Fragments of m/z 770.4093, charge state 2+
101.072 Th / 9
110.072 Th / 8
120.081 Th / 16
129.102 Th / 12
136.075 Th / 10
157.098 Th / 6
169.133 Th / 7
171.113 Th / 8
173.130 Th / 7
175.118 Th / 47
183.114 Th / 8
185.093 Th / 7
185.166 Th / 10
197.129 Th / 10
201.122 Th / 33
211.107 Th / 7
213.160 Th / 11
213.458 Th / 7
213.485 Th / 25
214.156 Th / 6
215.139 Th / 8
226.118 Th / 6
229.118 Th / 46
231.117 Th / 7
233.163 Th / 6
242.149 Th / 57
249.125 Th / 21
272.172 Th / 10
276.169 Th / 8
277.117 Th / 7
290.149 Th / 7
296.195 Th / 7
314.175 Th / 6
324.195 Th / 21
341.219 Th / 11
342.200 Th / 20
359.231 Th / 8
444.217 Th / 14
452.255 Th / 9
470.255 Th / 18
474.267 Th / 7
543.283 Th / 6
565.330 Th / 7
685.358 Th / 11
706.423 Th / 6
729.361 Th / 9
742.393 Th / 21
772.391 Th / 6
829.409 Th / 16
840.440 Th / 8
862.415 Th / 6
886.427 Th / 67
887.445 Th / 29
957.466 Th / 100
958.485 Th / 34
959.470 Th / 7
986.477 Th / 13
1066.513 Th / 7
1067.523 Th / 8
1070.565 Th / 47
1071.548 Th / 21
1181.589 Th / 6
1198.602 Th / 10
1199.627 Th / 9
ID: EVLQIAGSGPNALDR
Confidence: almost certain, 99%
Modifications: none; Bond coverage: 11 of 14; Stretches of unproven order: E1-V2, P10-N11, A12-L13
Assignments: 175.118 y1 | 290.149 y2 | 474.267 y4 | 685.358 y6 | 742.393 y7 | 829.409 y8 | 886.427 y9 | 957.466 y10 | 1070.565 y11 | 1198.602 y12 | 229.118 b2 | 342.200 b3 | 470.255 b4 | 1181.589 y12-NH3 | 211.107 b2-H2O | 324.195 b3-H2O | 452.255 b4-H2O | 565.330 b5-H2O | 201.122 a2 | 213.160 internal VL | 242.149 internal LQ | 341.219 internal VLQ | 101.072 Imm-Q

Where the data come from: The sample material stems from Mycobacterium tuberculosis. The proteins had been digested by trypsin. Run on Q Exactive.